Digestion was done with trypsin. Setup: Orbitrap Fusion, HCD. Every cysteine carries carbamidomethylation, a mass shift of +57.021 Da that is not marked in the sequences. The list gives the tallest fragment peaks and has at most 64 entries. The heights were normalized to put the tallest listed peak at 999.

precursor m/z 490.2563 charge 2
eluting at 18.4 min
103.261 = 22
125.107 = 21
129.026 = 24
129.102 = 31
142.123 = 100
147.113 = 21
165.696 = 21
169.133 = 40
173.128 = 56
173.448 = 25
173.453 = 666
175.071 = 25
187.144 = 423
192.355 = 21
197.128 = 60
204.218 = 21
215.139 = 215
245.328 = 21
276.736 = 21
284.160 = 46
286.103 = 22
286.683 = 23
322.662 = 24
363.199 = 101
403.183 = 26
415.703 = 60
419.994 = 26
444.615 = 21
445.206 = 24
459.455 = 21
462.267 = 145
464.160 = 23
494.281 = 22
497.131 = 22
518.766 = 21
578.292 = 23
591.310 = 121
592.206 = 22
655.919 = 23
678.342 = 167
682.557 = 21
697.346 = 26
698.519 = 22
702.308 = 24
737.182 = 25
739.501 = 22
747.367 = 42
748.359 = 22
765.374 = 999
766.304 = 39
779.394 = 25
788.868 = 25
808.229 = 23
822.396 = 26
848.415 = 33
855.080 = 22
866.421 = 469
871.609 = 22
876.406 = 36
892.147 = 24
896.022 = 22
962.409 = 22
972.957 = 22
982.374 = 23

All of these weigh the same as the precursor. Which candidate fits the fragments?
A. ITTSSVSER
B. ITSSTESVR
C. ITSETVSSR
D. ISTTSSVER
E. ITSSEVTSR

Final answer: E, ITSSEVTSR. How many b and y ions match? 3 for A, 5 for B, 4 for C, 3 for D and 7 for E.

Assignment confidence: 0.99
Annotated peaks:
* 363.199 = y3
* 462.267 = y4
* 591.310 = y5
* 678.342 = y6
* 765.374 = y7
* 866.421 = y8
* 215.139 = b2
* 747.367 = y7-H2O
* 848.415 = y8-H2O
* 197.128 = b2-H2O
* 284.160 = b3-H2O
* 187.144 = a2
* 175.071 = SS internal
* 403.183 = SSEV internal